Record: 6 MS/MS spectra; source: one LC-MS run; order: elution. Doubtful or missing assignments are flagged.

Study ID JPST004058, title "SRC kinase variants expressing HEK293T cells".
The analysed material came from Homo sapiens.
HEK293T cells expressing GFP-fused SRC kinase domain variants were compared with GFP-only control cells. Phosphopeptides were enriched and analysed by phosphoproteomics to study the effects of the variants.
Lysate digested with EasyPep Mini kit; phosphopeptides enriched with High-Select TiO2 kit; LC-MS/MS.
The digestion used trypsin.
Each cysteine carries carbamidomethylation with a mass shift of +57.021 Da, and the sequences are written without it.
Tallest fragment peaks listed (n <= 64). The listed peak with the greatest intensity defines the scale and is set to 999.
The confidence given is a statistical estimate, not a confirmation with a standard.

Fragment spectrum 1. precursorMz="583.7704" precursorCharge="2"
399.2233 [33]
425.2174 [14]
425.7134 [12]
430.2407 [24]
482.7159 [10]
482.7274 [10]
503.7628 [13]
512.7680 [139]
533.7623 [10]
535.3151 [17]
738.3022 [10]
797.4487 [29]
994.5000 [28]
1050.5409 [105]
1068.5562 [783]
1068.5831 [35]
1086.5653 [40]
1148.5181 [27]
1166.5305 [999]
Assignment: TTS(+79.97)PGGRPSAR
Posterior probability: 65%
Competing matches: T(+79.97)TSPGGRPSAR, 15%; TT(+79.97)SPGGRPSAR, 5%
The doubt is over which residue is modified.
Protein match: Pleckstrin homology domain-containing family G member 3 (PLEKHG3, A1L390)
Fragment annotation, assuming the first:
399.2233 [33] = y8²⁺
425.2174 [14] = unknown
425.7134 [12] = unknown
430.2407 [24] = y4
482.7159 [10] = y9²⁺
482.7274 [10] = unknown
503.7628 [13] = unknown
512.7680 [139] = unknown
533.7623 [10] = unknown
535.3151 [17] = unknown
738.3022 [10] = unknown
797.4487 [29] = y8
994.5000 [28] = unknown
1050.5409 [105] = unknown
1068.5562 [783] = unknown
1068.5831 [35] = unknown
1086.5653 [40] = unknown
1148.5181 [27] = unknown
1166.5305 [999] = precursor

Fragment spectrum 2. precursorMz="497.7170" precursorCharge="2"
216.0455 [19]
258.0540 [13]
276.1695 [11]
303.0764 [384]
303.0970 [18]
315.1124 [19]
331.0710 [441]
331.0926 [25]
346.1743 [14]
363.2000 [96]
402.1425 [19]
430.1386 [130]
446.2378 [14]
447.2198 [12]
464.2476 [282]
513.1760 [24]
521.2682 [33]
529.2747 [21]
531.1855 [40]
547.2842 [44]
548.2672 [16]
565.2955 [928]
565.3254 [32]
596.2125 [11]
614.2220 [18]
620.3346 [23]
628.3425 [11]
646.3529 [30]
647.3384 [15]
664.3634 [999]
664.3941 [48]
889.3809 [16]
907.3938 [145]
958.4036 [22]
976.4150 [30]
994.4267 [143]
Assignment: SY(+79.97)VTTSTR
Posterior probability: 99%
Modifications: phosphorylation on Y2; Calculated monoisotopic mass: 993.4168 Da; Protein match: Vimentin (VIM, P08670)
Fragment annotation:
216.0455 [19] = unknown
258.0540 [13] = unknown
276.1695 [11] = y2
303.0764 [384] = a2
303.0970 [18] = unknown
315.1124 [19] = unknown
331.0710 [441] = b2
331.0926 [25] = unknown
346.1743 [14] = y3-NH3
363.2000 [96] = y3
402.1425 [19] = a3
430.1386 [130] = b3
446.2378 [14] = y4-H2O
447.2198 [12] = y4-NH3
464.2476 [282] = y4
513.1760 [24] = b4-H2O
521.2682 [33] = unknown
529.2747 [21] = unknown
531.1855 [40] = b4
547.2842 [44] = y5-H2O
548.2672 [16] = y5-NH3
565.2955 [928] = y5
565.3254 [32] = unknown
596.2125 [11] = unknown
614.2220 [18] = b5-H2O
620.3346 [23] = unknown
628.3425 [11] = unknown
646.3529 [30] = y6-H2O
647.3384 [15] = y6-NH3
664.3634 [999] = y6
664.3941 [48] = unknown
889.3809 [16] = y7-H2O
907.3938 [145] = y7
958.4036 [22] = unknown
976.4150 [30] = unknown
994.4267 [143] = precursor

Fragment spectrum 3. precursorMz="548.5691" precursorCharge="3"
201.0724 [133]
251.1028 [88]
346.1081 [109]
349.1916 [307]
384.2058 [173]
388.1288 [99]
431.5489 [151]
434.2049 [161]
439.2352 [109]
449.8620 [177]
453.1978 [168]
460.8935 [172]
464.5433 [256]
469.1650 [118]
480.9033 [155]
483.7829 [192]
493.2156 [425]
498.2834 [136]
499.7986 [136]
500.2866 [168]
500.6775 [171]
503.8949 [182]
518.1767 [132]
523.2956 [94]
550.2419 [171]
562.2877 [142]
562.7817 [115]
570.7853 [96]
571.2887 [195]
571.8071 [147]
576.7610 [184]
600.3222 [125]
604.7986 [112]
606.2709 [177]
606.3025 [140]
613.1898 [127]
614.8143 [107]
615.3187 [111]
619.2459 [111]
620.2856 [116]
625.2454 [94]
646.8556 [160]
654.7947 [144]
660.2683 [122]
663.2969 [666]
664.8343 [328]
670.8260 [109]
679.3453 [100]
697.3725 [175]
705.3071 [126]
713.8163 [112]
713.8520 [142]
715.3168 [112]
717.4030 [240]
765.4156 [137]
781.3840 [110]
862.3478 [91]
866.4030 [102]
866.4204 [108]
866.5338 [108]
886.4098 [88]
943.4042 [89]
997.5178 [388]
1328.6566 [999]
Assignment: GCTSSSSLS(+79.97)PPRGDR
Posterior probability: 65%
Competing matches: GCTSSS(+79.97)SLSPPRGDR, 10%; GCTSSSS(+79.97)LSPPRGDR, 5%; GCTSS(+79.97)SSLSPPRGDR, 5%
The doubt is over which residue is modified.
Protein match: RNA-binding region-containing protein 3 (RNPC3, Q96LT9)
Fragment annotation, assuming the first:
201.0724 [133] = unknown
251.1028 [88] = unknown
346.1081 [109] = unknown
349.1916 [307] = y6²⁺
384.2058 [173] = unknown
388.1288 [99] = b4-H2O
431.5489 [151] = unknown
434.2049 [161] = unknown
439.2352 [109] = unknown
449.8620 [177] = unknown
453.1978 [168] = unknown
460.8935 [172] = unknown
464.5433 [256] = unknown
469.1650 [118] = unknown
480.9033 [155] = unknown
483.7829 [192] = unknown
493.2156 [425] = unknown
498.2834 [136] = unknown
499.7986 [136] = unknown
500.2866 [168] = unknown
500.6775 [171] = unknown
503.8949 [182] = unknown
518.1767 [132] = unknown
523.2956 [94] = unknown
550.2419 [171] = unknown
562.2877 [142] = unknown
562.7817 [115] = unknown
570.7853 [96] = unknown
571.2887 [195] = unknown
571.8071 [147] = unknown
576.7610 [184] = unknown
600.3222 [125] = y5
604.7986 [112] = unknown
606.2709 [177] = unknown
606.3025 [140] = unknown
613.1898 [127] = unknown
614.8143 [107] = unknown
615.3187 [111] = unknown
619.2459 [111] = unknown
620.2856 [116] = unknown
625.2454 [94] = unknown
646.8556 [160] = unknown
654.7947 [144] = unknown
660.2683 [122] = unknown
663.2969 [666] = y12²⁺
664.8343 [328] = y13-H3PO4²⁺
670.8260 [109] = unknown
679.3453 [100] = unknown
697.3725 [175] = y6
705.3071 [126] = y13-NH3²⁺
713.8163 [112] = y13²⁺
713.8520 [142] = unknown
715.3168 [112] = unknown
717.4030 [240] = unknown
765.4156 [137] = unknown
781.3840 [110] = unknown
862.3478 [91] = unknown
866.4030 [102] = unknown
866.4204 [108] = unknown
866.5338 [108] = unknown
886.4098 [88] = unknown
943.4042 [89] = unknown
997.5178 [388] = unknown
1328.6566 [999] = y13-H3PO4

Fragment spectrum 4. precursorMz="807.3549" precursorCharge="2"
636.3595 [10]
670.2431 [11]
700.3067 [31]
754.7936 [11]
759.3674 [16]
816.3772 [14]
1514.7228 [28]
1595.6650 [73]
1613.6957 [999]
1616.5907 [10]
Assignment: VDENNPEY(+79.97)LRER
Posterior probability: 60%
Competing matches: something else, 40%
Fragment annotation:
636.3595 [10] = unknown
670.2431 [11] = unknown
700.3067 [31] = y10²⁺
754.7936 [11] = unknown
759.3674 [16] = unknown
816.3772 [14] = y5
1514.7228 [28] = unknown
1595.6650 [73] = unknown
1613.6957 [999] = precursor
1616.5907 [10] = unknown

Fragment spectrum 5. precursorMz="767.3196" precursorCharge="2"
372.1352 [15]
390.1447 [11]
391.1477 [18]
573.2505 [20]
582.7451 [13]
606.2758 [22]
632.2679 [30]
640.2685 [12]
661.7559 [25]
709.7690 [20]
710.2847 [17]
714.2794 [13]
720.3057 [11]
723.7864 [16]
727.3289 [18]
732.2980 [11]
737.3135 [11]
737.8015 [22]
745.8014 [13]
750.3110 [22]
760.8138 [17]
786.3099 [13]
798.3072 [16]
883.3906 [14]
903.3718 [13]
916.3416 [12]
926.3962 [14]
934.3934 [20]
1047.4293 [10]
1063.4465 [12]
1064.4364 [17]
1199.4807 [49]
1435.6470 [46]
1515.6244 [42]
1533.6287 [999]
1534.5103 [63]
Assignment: AFDHENTSELY(+79.97)K
Posterior probability: 90%
Modifications: phosphorylation on Y11; Calculated monoisotopic mass: 1532.6185 Da; Protein match: Abnormal spindle-like microcephaly-associated protein (ASPM, Q8IZT6)
Fragment annotation:
372.1352 [15] = y2-H2O
390.1447 [11] = y2
391.1477 [18] = unknown
573.2505 [20] = unknown
582.7451 [13] = unknown
606.2758 [22] = unknown
632.2679 [30] = y4
640.2685 [12] = unknown
661.7559 [25] = unknown
709.7690 [20] = unknown
710.2847 [17] = unknown
714.2794 [13] = b6
720.3057 [11] = unknown
723.7864 [16] = unknown
727.3289 [18] = unknown
732.2980 [11] = unknown
737.3135 [11] = unknown
737.8015 [22] = unknown
745.8014 [13] = unknown
750.3110 [22] = unknown
760.8138 [17] = unknown
786.3099 [13] = unknown
798.3072 [16] = b7-NH3
883.3906 [14] = unknown
903.3718 [13] = unknown
916.3416 [12] = unknown
926.3962 [14] = unknown
934.3934 [20] = y7
1047.4293 [10] = unknown
1063.4465 [12] = y8
1064.4364 [17] = unknown
1199.4807 [49] = unknown
1435.6470 [46] = unknown
1515.6244 [42] = unknown
1533.6287 [999] = precursor
1534.5103 [63] = unknown

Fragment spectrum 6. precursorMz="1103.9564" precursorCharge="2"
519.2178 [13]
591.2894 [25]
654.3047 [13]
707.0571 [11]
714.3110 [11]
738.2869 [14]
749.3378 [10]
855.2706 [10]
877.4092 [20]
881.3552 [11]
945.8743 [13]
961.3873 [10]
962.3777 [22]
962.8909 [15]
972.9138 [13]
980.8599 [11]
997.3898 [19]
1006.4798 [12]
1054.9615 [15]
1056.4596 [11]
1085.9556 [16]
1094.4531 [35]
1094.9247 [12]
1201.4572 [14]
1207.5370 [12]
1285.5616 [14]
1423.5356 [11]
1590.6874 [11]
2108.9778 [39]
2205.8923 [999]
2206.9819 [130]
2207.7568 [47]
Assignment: NVAAYTEQEEADS(+79.97)QGCVQK
Posterior probability: 90%
Modifications: phosphorylation on S13; Calculated monoisotopic mass: 2205.8886 Da; Protein match: Golgin subfamily A member 4 (GOLGA4, Q13439)
Fragment annotation:
519.2178 [13] = unknown
591.2894 [25] = y5
654.3047 [13] = unknown
707.0571 [11] = unknown
714.3110 [11] = unknown
738.2869 [14] = unknown
749.3378 [10] = b7
855.2706 [10] = unknown
877.4092 [20] = b8
881.3552 [11] = unknown
945.8743 [13] = unknown
961.3873 [10] = unknown
962.3777 [22] = unknown
962.8909 [15] = unknown
972.9138 [13] = unknown
980.8599 [11] = unknown
997.3898 [19] = y17²⁺
1006.4798 [12] = unknown
1054.9615 [15] = precursor-H3PO4²⁺
1056.4596 [11] = unknown
1085.9556 [16] = unknown
1094.4531 [35] = unknown
1094.9247 [12] = precursor-H2O²⁺
1201.4572 [14] = y10
1207.5370 [12] = unknown
1285.5616 [14] = unknown
1423.5356 [11] = unknown
1590.6874 [11] = y14-H3PO4
2108.9778 [39] = unknown
2205.8923 [999] = unknown
2206.9819 [130] = unknown
2207.7568 [47] = unknown